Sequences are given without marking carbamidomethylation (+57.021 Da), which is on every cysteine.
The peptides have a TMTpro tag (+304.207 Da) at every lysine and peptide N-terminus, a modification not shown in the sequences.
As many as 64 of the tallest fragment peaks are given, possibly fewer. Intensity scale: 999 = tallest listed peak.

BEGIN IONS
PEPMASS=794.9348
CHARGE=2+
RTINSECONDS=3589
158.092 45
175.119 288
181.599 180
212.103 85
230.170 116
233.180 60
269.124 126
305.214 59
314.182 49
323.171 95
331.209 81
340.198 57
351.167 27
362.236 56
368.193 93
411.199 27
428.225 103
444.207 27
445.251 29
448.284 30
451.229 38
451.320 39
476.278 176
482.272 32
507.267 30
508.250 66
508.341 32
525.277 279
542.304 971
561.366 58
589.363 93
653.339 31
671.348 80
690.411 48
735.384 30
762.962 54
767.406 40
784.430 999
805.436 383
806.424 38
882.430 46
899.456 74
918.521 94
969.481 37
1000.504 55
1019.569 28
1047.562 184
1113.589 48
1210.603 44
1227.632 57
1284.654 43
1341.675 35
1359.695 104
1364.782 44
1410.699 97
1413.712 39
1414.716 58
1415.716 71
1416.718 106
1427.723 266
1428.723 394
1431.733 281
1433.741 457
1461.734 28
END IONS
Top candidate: GNLTDLEPNGVR 99%
Modified residues: only the fixed ones; Precursor mass error: +0.6 ppm; Explained intensity: 62%; Backbone bonds with an ion: 10 of 11; Order not shown by the fragments: G10-V11
Assignments:
- y_1-NH3, 158.092
- y_1, 175.119
- internal PN, 212.103
- internal PNG, 269.124
- cleaved tag, 305.214
- y_3-NH3, 314.182
- y_3, 331.209
- b_1, 362.236
- internal PNGV, 368.193
- y_4-NH3, 428.225
- internal NLTD, 444.207
- y_4, 445.251
- a_2, 448.284
- b_2, 476.278
- y_5-NH3, 525.277
- y_5, 542.304
- a_3, 561.366
- b_3, 589.363
- y_6-H2O, 653.339
- y_6, 671.348
- b_4, 690.411
- y_7-NH3, 767.406
- y_7, 784.430
- b_5, 805.436
- y_8-NH3, 882.430
- y_8, 899.456
- b_6, 918.521
- y_9, 1000.504
- a_7, 1019.569
- b_7, 1047.562
- y_10, 1113.589
- y_11-NH3, 1210.603
- y_11, 1227.632

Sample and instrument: The sample derives from Mus musculus. The sample: material: liver; mixed channels: liver from 8 mouse strains (129S1/SvImJ, A/J, C57BL/6J, CAST/EiJ, NOD/ShiLtJ, NZO/HlLtJ, PWK/PhJ, WSB/EiJ). Proteolytic enzyme: trypsin. How were the spectra acquired? On Orbitrap Eclipse, using HCD.